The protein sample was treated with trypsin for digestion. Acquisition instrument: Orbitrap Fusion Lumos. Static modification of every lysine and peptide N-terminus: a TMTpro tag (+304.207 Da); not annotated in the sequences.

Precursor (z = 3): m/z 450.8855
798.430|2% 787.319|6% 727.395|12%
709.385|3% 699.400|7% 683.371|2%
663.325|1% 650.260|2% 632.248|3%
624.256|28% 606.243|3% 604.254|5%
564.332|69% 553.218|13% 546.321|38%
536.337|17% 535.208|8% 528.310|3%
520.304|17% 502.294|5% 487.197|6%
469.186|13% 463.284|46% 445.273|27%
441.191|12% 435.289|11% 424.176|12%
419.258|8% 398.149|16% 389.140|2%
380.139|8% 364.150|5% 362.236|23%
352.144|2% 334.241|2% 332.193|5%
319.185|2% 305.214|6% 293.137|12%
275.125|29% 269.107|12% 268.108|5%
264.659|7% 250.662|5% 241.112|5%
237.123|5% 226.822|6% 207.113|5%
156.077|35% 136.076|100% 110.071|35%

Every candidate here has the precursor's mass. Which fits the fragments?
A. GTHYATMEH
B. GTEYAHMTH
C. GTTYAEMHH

C, i.e. GTTYAEMHH. Matching b and y ions: 3 for A, 3 for B and 11 for C.

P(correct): 99%
Fragment matches: 110.07 = imm(H), 136.08 = imm(Y), 156.08 = y1, 241.11 = MH-CO internal, 268.11 = y4-H2O++, 269.11 = MH internal, 275.13 = y2-H2O, 293.14 = y2, 305.21 = intact tag, 334.24 = a1, 362.24 = b1, 364.15 = YAE internal, 380.14 = EMH-H2O internal, 398.15 = EMH internal, 424.18 = y3, 435.29 = a2, 445.27 = b2-H2O, 463.28 = b2, 469.19 = AEMH internal, 535.21 = y4-H2O, 536.34 = a3, 546.32 = b3-H2O, 553.22 = y4, 564.33 = b3, 606.24 = y5-H2O, 624.26 = y5, 699.40 = a4, 709.39 = b4-H2O, 727.40 = b4, 787.32 = y6, 798.43 = b5